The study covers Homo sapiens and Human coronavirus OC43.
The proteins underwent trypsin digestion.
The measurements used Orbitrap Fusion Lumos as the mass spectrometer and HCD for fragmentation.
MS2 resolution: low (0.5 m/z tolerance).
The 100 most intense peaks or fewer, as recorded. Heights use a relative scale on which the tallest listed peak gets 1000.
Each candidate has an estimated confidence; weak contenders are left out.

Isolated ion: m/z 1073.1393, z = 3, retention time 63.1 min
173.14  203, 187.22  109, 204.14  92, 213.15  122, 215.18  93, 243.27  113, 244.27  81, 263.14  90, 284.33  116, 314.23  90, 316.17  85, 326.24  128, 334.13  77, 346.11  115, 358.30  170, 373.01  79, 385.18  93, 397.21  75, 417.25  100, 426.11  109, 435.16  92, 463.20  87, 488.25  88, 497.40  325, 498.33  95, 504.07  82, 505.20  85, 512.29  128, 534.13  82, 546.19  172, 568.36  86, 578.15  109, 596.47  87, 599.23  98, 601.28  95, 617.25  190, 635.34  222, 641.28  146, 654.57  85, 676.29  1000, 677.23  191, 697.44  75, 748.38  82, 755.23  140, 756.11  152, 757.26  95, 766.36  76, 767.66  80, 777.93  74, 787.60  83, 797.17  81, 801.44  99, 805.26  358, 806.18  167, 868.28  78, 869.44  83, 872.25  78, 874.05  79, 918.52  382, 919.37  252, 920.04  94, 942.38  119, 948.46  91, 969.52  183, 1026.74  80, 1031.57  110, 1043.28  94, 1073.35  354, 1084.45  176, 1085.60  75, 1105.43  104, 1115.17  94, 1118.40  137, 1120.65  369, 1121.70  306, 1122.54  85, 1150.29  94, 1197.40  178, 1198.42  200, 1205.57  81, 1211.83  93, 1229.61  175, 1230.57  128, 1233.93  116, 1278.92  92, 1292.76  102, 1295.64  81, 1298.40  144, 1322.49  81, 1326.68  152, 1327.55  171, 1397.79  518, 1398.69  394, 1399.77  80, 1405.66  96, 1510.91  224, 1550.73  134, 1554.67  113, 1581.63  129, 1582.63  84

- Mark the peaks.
  676.29 is y6, 805.26 is y7, 918.52 is y8, 1031.57 is y9, 1205.57 is y11, 1292.76 is y12, 1550.73 is y14, 358.30 is b3, 505.20 is b4, 1229.61 is b10, 1326.68 is b11, 1554.67 is b13, 777.93 is b13++, 215.18 is y2-NH3, 213.15 is b2-NH3, 488.25 is b4-NH3, 635.34 is b5-NH3, 677.23 is y6 13C, 806.18 is y7 13C, 919.37 is y8 13C, 1230.57 is b10 13C

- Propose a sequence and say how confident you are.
  TQQFFDEM(+15.99)ADPDLLEESSSLLEPSEMGR
ID confidence: near certain, 99%

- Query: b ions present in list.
  b3, b4, b10, b11 and b13.

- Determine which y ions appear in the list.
  y6, y7, y8, y9, y11, y12 and y14.

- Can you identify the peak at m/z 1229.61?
  m/z: 1229.61 | Ion: b10 | Description: the first 10 residues (TQQFFDEMAD), charge 1+

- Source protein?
  V-type proton ATPase 116 kDa subunit a 1 (ATP6V0A1, Q93050, Homo sapiens), residues 135 to 162.